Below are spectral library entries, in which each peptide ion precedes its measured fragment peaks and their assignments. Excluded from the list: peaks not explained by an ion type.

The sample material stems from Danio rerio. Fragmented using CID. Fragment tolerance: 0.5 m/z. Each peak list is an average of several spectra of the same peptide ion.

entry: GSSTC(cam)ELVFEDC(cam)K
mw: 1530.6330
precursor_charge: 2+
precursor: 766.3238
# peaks
307.20 16 = y2
422.20 25 = y3
551.20 35 = y4
698.40 100 = y5
699.40 34 = y5 isotope
737.80 12 = y12²⁺
797.40 22 = y6
816.40 18 = b8-H2O
834.40 16 = b8
910.40 12 = y7
1039.60 12 = y8
Probability correct: 0.99

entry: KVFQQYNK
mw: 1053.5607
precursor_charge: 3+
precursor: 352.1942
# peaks
261.00 14 = y2
276.60 17 = y4²⁺
316.20 34 = b5²⁺
340.80 43 = y5²⁺
346.40 51 = p-H2O³⁺
358.20 12 = b3-NH3
375.20 38 = b3
414.20 20 = y6²⁺
424.20 100 = y3
425.20 23 = y3 isotope
503.40 37 = b4
504.20 12 = b4 isotope
552.40 32 = y4
553.40 10 = y4 isotope
Probability correct: 0.98